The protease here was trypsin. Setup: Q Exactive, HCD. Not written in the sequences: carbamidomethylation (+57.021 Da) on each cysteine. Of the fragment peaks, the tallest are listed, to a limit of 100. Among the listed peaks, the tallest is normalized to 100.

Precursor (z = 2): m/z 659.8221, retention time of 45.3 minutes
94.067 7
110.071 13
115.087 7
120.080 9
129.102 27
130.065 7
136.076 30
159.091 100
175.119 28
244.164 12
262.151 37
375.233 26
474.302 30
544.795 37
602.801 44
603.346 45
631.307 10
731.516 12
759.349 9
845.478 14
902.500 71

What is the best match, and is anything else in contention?
DDWGK(+114.04)EVISR
Confidence: confident

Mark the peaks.
159.091 = immonium W; 175.119 = y1; 262.151 = y2; 375.233 = y3; 474.302 = y4; 544.795 = y8(2+); 603.346 = y5; 845.478 = y6; 902.500 = y7

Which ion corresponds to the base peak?
Peak m/z 159.091 -> immonium W: the immonium ion of tryptophan.

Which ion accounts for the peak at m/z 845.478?
Ion y6 is the peak at m/z 845.478: the last 6 residues (KEVISR), charge 1+.

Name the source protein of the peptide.
Lysosomal alpha-mannosidase (Man2b1, O09159), residues 724 to 733.

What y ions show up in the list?
y1, y2, y3, y4, y5, y6, y7 and y8.